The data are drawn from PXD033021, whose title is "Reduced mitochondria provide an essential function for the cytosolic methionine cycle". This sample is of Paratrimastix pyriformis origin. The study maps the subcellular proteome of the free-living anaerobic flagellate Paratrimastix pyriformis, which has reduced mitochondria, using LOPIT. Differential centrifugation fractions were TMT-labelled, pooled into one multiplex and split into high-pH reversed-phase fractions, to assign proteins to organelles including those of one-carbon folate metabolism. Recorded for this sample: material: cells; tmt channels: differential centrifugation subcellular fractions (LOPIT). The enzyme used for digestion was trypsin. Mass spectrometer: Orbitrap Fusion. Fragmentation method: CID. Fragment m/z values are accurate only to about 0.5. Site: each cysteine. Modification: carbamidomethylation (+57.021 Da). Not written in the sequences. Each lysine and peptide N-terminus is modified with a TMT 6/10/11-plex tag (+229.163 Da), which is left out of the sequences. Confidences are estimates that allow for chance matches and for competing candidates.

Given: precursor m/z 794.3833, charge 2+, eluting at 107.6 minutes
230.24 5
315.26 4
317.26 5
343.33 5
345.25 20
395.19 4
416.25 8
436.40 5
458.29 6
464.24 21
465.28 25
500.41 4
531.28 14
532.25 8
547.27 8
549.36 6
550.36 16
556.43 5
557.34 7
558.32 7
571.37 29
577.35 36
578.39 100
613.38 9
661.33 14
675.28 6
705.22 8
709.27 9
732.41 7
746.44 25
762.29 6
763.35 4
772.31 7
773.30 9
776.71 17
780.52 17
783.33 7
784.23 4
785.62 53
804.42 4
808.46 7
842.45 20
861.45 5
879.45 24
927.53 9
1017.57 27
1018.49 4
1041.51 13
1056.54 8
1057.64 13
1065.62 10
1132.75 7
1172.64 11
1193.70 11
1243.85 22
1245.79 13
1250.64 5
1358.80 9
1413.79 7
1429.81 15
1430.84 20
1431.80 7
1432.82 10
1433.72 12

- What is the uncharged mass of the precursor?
  1586.752 Da. Working: subtract the proton mass 1.00728 from the m/z, then multiply by 2.

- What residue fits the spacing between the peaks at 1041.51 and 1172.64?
  The peaks are 131.13 apart, matching methionine (M) with residue mass 131.04.

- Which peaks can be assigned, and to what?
  precursor-H2O 2+ 785.62; b6 879.45; y10 1243.85; y7 2+ 464.24; b1 345.25; y6 780.52; b4 661.33; y8 1041.51; b8 1193.70; y9 1172.64; b7 1065.62; y5 709.27; y7 927.53; b2 416.25; b3 547.27; b10 1413.79; b5 808.46; b6-H2O 861.45; b9 1250.64; a1 317.26; y3 395.19

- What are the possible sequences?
  DAMNFAWQGYR - 0.99

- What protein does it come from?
  alpha-1,2-Mannosidase (PAPYR_5168, A0ABQ8UN36), residues 155 to 165.

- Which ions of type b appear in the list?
  b1, b2, b3, b4, b5, b6, b7, b8, b9 and b10.